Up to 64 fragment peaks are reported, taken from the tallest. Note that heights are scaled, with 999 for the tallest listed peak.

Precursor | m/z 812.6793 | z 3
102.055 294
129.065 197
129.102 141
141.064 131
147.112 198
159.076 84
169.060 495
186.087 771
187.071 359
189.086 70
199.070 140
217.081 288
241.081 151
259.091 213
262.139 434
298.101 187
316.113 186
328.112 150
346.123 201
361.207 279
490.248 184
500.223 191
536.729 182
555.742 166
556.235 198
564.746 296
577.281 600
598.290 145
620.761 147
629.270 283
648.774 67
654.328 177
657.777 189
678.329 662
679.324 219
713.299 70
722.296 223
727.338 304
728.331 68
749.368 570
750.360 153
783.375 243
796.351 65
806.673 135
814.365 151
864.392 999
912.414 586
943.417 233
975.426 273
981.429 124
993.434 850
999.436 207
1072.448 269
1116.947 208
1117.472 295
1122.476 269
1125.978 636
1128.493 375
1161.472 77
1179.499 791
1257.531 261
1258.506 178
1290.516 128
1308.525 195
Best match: GQPRSQEESEEGEEDATSEVDK (confident, 99%)
PTMs: none; Formula: C95H150N28O47; Calculated mass: 2435.0208 Da; Precursor mass error: -1.9 ppm; Intensity explained: 87%; Bond coverage: 17 of 21; Protein's organism: Homo sapiens
Assignments: 102.055 = imm E | 129.102 = y1-H2O | 147.112 = y1 | 159.076 = EG-CO internal | 169.060 = b2-NH3 | 186.087 = b2 | 187.071 = EG internal | 189.086 = TS internal | 199.070 = ES-H2O internal | 217.081 = ES internal | 241.081 = EE-H2O internal | 259.091 = EE internal | 262.139 = y2 | 298.101 = EEG-H2O internal | 316.113 = EEG internal | 328.112 = EES-H2O internal | 346.123 = EES internal | 361.207 = y3 | 490.248 = y4 | 500.223 = b9^2 | 555.742 = b10-H2O^2 | 556.235 = b10-NH3^2 | 564.746 = b10^2 | 577.281 = y5 | 598.290 = PRSQE internal | 620.761 = b11-NH3^2 | 629.270 = b11^2 | 648.774 = b12-H2O^2 | 654.328 = b6 | 657.777 = b12^2 | 678.329 = y6 | 713.299 = b13-H2O^2 | 722.296 = b13^2 | 727.338 = PRSQEE internal | 749.368 = y7 | 783.375 = b7 | 806.673 = p-H2O^3 | 864.392 = y8 | 912.414 = b8 | 975.426 = y9-H2O | 981.429 = b9-H2O | 993.434 = y9 | 999.436 = b9 | 1117.472 = y20-NH3^2 | 1122.476 = y10 | 1125.978 = y20^2 | 1128.493 = b10 | 1179.499 = y11 | 1257.531 = b11 | 1290.516 = y12-H2O

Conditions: Source organism: Homo sapiens. The sample: material: colorectal tissue, microdissected cells (FFPE); clinical group: normal mucosa. The protease used was trypsin. Peptide fragmentation: HCD.